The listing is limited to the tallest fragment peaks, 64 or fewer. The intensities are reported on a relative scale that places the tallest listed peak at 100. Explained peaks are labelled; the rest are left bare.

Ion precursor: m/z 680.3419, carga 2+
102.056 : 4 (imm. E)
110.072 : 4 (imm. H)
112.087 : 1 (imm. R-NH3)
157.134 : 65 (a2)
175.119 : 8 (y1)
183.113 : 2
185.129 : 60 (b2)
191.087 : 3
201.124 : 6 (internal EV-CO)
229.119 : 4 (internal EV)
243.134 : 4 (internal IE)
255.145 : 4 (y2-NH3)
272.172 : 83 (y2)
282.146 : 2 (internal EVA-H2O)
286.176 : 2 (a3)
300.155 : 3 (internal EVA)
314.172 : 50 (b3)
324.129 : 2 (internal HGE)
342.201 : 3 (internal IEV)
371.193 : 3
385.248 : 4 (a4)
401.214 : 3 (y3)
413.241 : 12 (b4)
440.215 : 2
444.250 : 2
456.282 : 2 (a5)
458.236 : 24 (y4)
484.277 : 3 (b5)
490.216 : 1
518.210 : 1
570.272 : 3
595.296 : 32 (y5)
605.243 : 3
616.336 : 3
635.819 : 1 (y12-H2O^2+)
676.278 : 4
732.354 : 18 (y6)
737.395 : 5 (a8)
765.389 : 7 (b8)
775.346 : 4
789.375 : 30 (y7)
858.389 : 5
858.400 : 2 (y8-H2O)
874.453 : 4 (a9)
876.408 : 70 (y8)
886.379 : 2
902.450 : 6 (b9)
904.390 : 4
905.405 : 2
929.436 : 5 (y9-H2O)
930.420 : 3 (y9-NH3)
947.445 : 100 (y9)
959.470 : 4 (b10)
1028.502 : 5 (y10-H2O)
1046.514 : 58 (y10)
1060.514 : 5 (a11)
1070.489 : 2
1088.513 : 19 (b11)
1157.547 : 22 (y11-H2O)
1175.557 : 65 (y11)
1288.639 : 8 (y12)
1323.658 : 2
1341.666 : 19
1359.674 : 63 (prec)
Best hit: AIEVASGHHGEPR
Reliability: 0.99
Modified residues: none
Chemical formula: C57H90N20O19
Error: +0.1 ppm
Cleavages seen: 12 of 12
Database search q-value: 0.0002
Species: Streptomyces rimosus
Neutral mass: 1358.669 Da
Residues the ladder does not order: none

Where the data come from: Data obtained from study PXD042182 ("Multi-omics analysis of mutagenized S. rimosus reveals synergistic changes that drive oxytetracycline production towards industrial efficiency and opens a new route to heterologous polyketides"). The origin of the sample is Streptomyces rimosus subsp. rimosus. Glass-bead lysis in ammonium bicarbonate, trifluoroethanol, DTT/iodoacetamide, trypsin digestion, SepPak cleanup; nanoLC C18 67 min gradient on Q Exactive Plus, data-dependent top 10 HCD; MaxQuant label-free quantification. Recorded for this sample: material: cells. The protein sample was treated with trypsin for digestion. Charge deconvolution was applied to those fragments whose charge was readable.